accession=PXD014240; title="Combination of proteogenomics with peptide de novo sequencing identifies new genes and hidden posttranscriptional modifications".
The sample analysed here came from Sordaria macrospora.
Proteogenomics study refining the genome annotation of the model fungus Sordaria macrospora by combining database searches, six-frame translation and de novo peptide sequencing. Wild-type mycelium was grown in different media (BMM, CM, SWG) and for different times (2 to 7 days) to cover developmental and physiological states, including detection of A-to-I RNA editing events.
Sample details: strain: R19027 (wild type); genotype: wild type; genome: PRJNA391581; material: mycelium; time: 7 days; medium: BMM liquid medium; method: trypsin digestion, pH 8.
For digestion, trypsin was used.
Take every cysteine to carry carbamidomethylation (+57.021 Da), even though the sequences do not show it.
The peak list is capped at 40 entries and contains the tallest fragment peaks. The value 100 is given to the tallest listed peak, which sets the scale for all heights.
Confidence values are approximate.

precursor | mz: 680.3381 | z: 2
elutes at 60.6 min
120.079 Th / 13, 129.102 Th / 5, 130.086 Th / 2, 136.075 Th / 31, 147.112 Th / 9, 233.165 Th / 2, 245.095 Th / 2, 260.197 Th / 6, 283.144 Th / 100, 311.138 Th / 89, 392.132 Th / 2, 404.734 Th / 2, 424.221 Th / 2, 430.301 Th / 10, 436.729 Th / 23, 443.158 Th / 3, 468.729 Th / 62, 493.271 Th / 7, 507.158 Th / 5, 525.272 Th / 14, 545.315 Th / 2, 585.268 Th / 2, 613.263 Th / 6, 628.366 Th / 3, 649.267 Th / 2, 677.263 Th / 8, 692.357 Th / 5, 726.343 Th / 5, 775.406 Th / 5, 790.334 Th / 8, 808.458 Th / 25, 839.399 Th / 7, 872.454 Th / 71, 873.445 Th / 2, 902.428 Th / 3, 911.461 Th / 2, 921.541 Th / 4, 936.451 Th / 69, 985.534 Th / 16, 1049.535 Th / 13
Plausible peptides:
1. YFLPM[+15.9949]M[+15.9949]DGILK, 99%
Precursor mass error: +0.2 ppm; Explained intensity: 89%; Backbone bonds with an ion: 7 of 10; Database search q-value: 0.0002; Precursor neutral mass: 1358.662 Da; Order not shown by the fragments: Y1-F2, M6-D7, G8-I9
Fragment ions: 120.079 imm(F), 129.102 y1-H2O, 130.086 y1-NH3, 136.075 imm(Y), 147.112 y1, 245.095 int. PM[+15.9949], 260.197 y2, 283.144 a2, 311.138 b2, 392.132 int. PM[+15.9949]M[+15.9949], 424.221 b3, 430.301 y4, 436.729 y8-CH4SO++, 468.729 y8++, 493.271 y9-CH4SO++, 507.158 int. PM[+15.9949]M[+15.9949]D, 525.272 y9++, 628.366 y6-CH4SO, 677.263 int. PM[+15.9949]M[+15.9949]DGI, 692.357 y6, 775.406 y7-CH4SO, 839.399 y7, 872.454 y8-CH4SO, 936.451 y8, 985.534 y9-CH4SO, 1049.535 y9